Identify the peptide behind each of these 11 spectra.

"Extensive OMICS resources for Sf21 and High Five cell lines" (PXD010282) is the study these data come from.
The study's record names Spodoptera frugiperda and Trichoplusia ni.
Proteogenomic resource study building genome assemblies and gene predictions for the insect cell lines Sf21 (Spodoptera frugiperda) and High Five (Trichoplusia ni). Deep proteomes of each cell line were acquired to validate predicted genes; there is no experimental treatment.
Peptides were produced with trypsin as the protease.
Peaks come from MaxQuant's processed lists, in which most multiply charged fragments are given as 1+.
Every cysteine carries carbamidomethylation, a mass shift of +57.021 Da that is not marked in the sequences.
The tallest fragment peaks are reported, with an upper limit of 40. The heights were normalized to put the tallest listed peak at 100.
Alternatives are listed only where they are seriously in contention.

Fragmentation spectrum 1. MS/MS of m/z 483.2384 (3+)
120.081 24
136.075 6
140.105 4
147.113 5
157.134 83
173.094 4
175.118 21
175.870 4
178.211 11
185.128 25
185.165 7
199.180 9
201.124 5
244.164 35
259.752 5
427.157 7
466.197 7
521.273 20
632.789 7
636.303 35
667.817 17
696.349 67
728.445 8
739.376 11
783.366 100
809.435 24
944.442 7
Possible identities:
- LADDSHLGYGMIR (very likely, 90%)
Formula: C62H98N18O20S
Monoisotopic mass: 1446.6925 Da
Mass error: +0.6 ppm
Backbone bonds with an ion: 5 of 12
Residues whose order the peaks leave open: D3-H6, G8-I12
What each peak is: 175.118 (y1); 696.349 (y6); 809.435 (y7); 667.817 (y12²⁺); 185.128 (b2); 157.134 (a2); 136.075 (Y immonium)

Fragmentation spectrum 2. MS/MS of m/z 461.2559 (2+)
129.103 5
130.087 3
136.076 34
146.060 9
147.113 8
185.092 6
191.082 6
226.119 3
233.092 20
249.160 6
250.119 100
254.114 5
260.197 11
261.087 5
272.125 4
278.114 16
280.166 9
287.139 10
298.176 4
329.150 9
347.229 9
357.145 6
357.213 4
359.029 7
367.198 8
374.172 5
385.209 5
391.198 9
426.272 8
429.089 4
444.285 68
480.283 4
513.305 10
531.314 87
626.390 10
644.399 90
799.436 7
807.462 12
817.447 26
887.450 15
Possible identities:
- NYLSPSLK (near certain, 99%)
Formula: C42H68N10O13
Monoisotopic mass: 920.4967 Da
Mass error: +0.6 ppm
Backbone bonds with an ion: 7 of 7
Residues whose order the peaks leave open: none
What each peak is: 147.113 (y1); 260.197 (y2); 347.229 (y3); 444.285 (y4); 531.314 (y5); 644.399 (y6); 807.462 (y7); 278.114 (b2); 391.198 (b3); 129.103 (y1-H2O); 130.087 (y1-NH3); 426.272 (y4-H2O); 513.305 (y5-H2O); 626.390 (y6-H2O); 261.087 (b2-NH3); 374.172 (b3-NH3); 250.119 (a2); 185.092 (internal SP); 254.114 (internal SPS-H2O); 272.125 (internal SPS); 280.166 (internal LSP-H2O); 298.176 (internal LSP); 385.209 (internal LSPS); 136.076 (Y immonium)

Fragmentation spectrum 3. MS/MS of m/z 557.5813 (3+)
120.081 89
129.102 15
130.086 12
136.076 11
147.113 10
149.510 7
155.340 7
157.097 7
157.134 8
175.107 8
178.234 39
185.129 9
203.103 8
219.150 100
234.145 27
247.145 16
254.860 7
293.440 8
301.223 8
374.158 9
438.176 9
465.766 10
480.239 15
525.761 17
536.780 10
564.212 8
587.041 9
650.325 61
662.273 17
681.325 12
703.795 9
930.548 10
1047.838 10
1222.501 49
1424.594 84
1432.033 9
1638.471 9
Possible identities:
- FVTTSDSDHNEGFSK (very likely, 90%)
Formula: C71H103N19O28
Monoisotopic mass: 1669.7220 Da
Mass error: +0.0 ppm
Backbone bonds with an ion: 6 of 14
Residues whose order the peaks leave open: F1-V2, S5-H9, N10-F13
What each peak is: 147.113 (y1); 234.145 (y2); 681.325 (y6); 1222.501 (y11); 662.273 (y12²⁺); 1424.594 (y13); 247.145 (b2); 129.102 (y1-H2O); 130.086 (y1-NH3); 703.795 (y13-H2O²⁺); 219.150 (a2); 175.107 (internal TT-CO); 203.103 (internal TT); 438.176 (internal HNEG); 120.081 (F immonium)

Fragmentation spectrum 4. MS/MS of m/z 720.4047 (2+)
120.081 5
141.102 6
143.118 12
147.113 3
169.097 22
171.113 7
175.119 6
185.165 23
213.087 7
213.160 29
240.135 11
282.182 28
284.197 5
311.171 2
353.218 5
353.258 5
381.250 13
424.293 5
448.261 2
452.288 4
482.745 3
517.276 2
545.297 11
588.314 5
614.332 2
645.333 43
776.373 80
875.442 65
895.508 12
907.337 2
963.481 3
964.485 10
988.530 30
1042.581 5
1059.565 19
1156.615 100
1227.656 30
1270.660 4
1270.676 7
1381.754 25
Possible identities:
- LVAPALVMGAGIGDR (near certain, 99%)
Formula: C63H110N18O18S
Monoisotopic mass: 1438.7966 Da
Mass error: -1.2 ppm
Backbone bonds with an ion: 10 of 14
Residues whose order the peaks leave open: L1-V2, G11-D14
What each peak is: 175.119 (y1); 517.276 (y5); 588.314 (y6); 645.333 (y7); 776.373 (y8); 875.442 (y9); 988.530 (y10); 1059.565 (y11); 1156.615 (y12); 1227.656 (y13); 614.332 (y13²⁺); 213.160 (b2); 284.197 (b3); 381.250 (b4); 452.288 (b5); 185.165 (a2); 353.258 (a4); 424.293 (a5); 141.102 (internal AP-CO); 143.118 (internal VA-CO); 169.097 (internal AP); 171.113 (internal VA); 240.135 (internal APA); 282.182 (internal PAL); 353.218 (internal APAL)

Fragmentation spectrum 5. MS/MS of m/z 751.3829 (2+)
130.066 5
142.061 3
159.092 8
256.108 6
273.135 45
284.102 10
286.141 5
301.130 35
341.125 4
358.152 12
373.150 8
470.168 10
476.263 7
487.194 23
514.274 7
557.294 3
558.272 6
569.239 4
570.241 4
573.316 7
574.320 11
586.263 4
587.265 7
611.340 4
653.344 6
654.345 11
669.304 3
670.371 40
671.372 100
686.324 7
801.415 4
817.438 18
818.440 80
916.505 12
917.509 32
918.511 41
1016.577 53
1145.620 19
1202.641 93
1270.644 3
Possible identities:
- NWGEVVFPPPFGR (near certain, 99%)
Formula: C73H100N18O17
Monoisotopic mass: 1500.7514 Da
Mass error: -0.1 ppm
Backbone bonds with an ion: 8 of 12
Residues whose order the peaks leave open: N1-W2, P10-R13
What each peak is: 476.263 (y4); 573.316 (y5); 670.371 (y6); 817.438 (y7); 916.505 (y8); 301.130 (b2); 358.152 (b3); 487.194 (b4); 586.263 (b5); 653.344 (y6-NH3); 284.102 (b2-NH3); 341.125 (b3-NH3); 470.168 (b4-NH3); 569.239 (b5-NH3); 273.135 (a2); 558.272 (a5); 286.141 (internal GEV); 373.150 (internal WGE); 159.092 (W immonium)

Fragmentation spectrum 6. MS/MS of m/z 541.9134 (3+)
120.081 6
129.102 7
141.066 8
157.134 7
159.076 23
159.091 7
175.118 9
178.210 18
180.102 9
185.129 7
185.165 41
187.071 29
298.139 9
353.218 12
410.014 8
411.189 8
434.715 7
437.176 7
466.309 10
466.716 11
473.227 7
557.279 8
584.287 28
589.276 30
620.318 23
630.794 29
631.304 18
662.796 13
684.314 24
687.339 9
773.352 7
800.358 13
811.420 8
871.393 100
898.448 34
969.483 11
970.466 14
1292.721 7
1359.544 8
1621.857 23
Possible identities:
- GELM[Oxidation]DLQHGSAFM[Oxidation]R (very likely, 90%)
Formula: C67H106N20O23S2
Monoisotopic mass: 1622.7181 Da
Mass error: +0.2 ppm
Backbone bonds with an ion: 6 of 13
Residues whose order the peaks leave open: G1-E2, D5-Q7, G9-M13
What each peak is: 175.118 (y1); 684.314 (y6); 411.189 (y7²⁺); 589.276 (y10²⁺); 662.796 (y11²⁺); 187.071 (b2); 620.318 (y6-CH4SO); 557.279 (y10-CH4SO²⁺); 630.794 (y11-CH4SO²⁺); 159.076 (a2); 120.081 (F immonium)

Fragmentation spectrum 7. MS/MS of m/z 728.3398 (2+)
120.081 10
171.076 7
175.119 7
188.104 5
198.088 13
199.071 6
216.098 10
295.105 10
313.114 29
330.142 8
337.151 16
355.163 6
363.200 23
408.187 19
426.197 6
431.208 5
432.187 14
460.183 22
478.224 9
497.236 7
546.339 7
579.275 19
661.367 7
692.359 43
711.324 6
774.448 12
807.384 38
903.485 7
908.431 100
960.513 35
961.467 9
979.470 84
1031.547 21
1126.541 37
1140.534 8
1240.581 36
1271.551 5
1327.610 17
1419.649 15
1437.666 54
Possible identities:
- QSNFATDLTDTSR (near certain, 99%)
Formula: C59H94N18O25
Monoisotopic mass: 1454.6638 Da
Mass error: +0.9 ppm
Backbone bonds with an ion: 11 of 12
Residues whose order the peaks leave open: T11-S12
What each peak is: 175.119 (y1); 363.200 (y3); 478.224 (y4); 579.275 (y5); 692.359 (y6); 807.384 (y7); 908.431 (y8); 979.470 (y9); 1126.541 (y10); 1240.581 (y11); 1327.610 (y12); 216.098 (b2); 330.142 (b3); 961.467 (y9-H2O); 198.088 (b2-H2O); 199.071 (b2-NH3); 313.114 (b3-NH3); 460.183 (b4-NH3); 188.104 (a2); 120.081 (F immonium)

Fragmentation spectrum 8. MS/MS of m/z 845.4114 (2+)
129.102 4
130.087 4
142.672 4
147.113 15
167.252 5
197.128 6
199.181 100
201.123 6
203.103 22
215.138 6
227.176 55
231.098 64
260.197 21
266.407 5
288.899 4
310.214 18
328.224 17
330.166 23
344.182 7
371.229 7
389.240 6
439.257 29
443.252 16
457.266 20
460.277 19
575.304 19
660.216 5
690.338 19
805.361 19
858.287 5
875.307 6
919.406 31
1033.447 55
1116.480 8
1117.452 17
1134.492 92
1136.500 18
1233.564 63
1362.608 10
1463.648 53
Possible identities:
- LITEVTNNDDDAEIK (near certain, 99%)
Formula: C70H116N18O30
Monoisotopic mass: 1688.8105 Da
Mass error: -1.3 ppm
Backbone bonds with an ion: 13 of 14
Residues whose order the peaks leave open: none
What each peak is: 147.113 (y1); 260.197 (y2); 389.240 (y3); 460.277 (y4); 575.304 (y5); 690.338 (y6); 805.361 (y7); 919.406 (y8); 1033.447 (y9); 1134.492 (y10); 1233.564 (y11); 1362.608 (y12); 1463.648 (y13); 227.176 (b2); 328.224 (b3); 457.266 (b4); 129.102 (y1-H2O); 130.087 (y1-NH3); 371.229 (y3-H2O); 443.252 (y4-NH3); 1116.480 (y10-H2O); 310.214 (b3-H2O); 439.257 (b4-H2O); 199.181 (a2); 197.128 (internal IT-H2O); 201.123 (internal VT); 203.103 (internal TE-CO); 215.138 (internal IT); 231.098 (internal TE); 330.166 (internal TEV); 344.182 (internal ITE)

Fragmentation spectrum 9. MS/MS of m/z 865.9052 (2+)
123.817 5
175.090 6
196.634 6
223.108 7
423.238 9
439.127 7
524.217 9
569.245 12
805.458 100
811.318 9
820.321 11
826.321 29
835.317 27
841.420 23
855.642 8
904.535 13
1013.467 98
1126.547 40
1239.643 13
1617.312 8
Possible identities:
- AGM[Oxidation]TDLLGDGFVDTFR (very likely, 90%)
Formula: C75H115N19O26S
Monoisotopic mass: 1729.7981 Da
Mass error: -1.3 ppm
Backbone bonds with an ion: 5 of 15
Residues whose order the peaks leave open: A1-D5, G8-D9, G10-D13, T14-R16
What each peak is: 423.238 (y3); 841.420 (y7); 1013.467 (y9); 1126.547 (y10); 1239.643 (y11)

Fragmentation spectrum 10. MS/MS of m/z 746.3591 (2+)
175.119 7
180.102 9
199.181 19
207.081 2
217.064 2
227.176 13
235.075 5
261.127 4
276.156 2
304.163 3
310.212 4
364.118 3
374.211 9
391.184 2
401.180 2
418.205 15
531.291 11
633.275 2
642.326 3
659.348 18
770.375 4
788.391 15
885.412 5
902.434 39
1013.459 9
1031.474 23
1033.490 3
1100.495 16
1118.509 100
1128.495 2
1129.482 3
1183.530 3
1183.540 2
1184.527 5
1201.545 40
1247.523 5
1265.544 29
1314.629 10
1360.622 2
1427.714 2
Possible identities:
- ILM[Oxidation]SENEQLNER (near certain, 99%)
Formula: C60H102N18O24S
Monoisotopic mass: 1490.7035 Da
Mass error: +0.1 ppm
Backbone bonds with an ion: 10 of 11
Residues whose order the peaks leave open: none
What each peak is: 175.119 (y1); 304.163 (y2); 418.205 (y3); 531.291 (y4); 659.348 (y5); 788.391 (y6); 902.434 (y7); 1031.474 (y8); 1118.509 (y9); 1265.544 (y10); 633.275 (y10²⁺); 227.176 (b2); 374.211 (b3); 401.180 (y3-NH3); 642.326 (y5-NH3); 770.375 (y6-H2O); 885.412 (y7-NH3); 1013.459 (y8-H2O); 1100.495 (y9-H2O); 1201.545 (y10-CH4SO); 1247.523 (y10-H2O); 1314.629 (y11-CH4SO); 1360.622 (y11-H2O); 310.212 (b3-CH4SO); 199.181 (a2); 207.081 (internal M[Oxidation]S-CO); 217.064 (internal M[Oxidation]S-H2O); 235.075 (internal M[Oxidation]S); 261.127 (internal LM[Oxidation]); 364.118 (internal M[Oxidation]SE)

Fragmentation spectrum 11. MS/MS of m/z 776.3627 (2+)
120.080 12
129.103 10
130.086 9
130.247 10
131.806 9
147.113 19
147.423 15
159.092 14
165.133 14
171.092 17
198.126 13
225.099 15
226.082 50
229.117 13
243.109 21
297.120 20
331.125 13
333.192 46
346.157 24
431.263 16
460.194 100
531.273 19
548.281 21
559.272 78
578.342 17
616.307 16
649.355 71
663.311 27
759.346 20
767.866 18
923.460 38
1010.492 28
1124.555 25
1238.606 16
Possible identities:
- QNANNSFIDNTWK (near certain, 99%)
Formula: C67H98N20O23
Monoisotopic mass: 1550.7114 Da
Mass error: -0.3 ppm
Backbone bonds with an ion: 7 of 12
Residues whose order the peaks leave open: Q1-N2, A3-N5, F7-I8, N10-T11
What each peak is: 147.113 (y1); 333.192 (y2); 548.281 (y4); 663.311 (y5); 923.460 (y7); 1010.492 (y8); 243.109 (b2); 129.103 (y1-H2O); 130.086 (y1-NH3); 225.099 (b2-H2O); 226.082 (b2-NH3); 297.120 (b3-NH3); 229.117 (internal ID); 331.125 (internal DNT); 120.080 (F immonium); 159.092 (W immonium)